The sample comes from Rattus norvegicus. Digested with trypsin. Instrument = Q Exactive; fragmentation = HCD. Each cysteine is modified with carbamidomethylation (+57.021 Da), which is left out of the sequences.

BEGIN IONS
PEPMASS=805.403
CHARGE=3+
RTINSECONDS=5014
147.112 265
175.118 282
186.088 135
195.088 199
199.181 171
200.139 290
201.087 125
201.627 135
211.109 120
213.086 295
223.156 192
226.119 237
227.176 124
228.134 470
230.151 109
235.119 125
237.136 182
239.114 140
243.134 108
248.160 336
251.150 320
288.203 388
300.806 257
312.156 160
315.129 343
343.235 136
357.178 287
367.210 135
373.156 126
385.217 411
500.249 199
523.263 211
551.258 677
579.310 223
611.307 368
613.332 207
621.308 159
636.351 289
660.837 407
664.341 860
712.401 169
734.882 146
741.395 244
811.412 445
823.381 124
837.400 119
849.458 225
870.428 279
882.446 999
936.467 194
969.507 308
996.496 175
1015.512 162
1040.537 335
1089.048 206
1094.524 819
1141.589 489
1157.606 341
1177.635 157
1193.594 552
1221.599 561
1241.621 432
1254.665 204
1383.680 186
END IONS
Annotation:
- y1, 147.112
- b3, 186.088
- internal-AE, 201.087
- internal-PD, 213.086
- internal-HI-CO, 223.156
- internal-PQ, 226.119
- y2-H2O, 230.151
- internal-VH, 237.136
- internal-HT, 239.114
- y2, 248.160
- internal-HI, 251.150
- internal-PDV, 312.156
- b4, 315.129
- y3-H2O, 367.210
- internal-PQM(ox), 373.156
- y3, 385.217
- y4, 500.249
- a6, 523.263
- b6, 551.258
- y10-CH4SO(2+), 579.310
- y10(2+), 611.307
- y5, 613.332
- a7, 636.351
- y11(2+), 660.837
- b7, 664.341
- y6, 712.401
- b8, 811.412
- y7, 849.458
- b9, 882.446
- y8, 996.496
- b11, 1094.524
- y20-H2O(2+), 1141.589
- y10-CH4SO, 1157.606
- b12, 1193.594
- y10, 1221.599
Top hit: GGAEVHIFAPDVPQM(ox)HVIDHTK, 99%
Mods: oxidation on M15; Elemental formula: C107H164N30O32S; Calculated mass: 2413.1849 Da; Cleavages seen: 16 of 21; Measured neutral mass: 2413.187 Da; Residues whose order the peaks leave open: G1-A3, V5-H6, P10-D11, P13-Q14
Likely also present: NLELTAVEGSDVHVK [z=2] - b2 228.134, b3 357.178, y8 870.428, y10 1040.537, y12 1254.665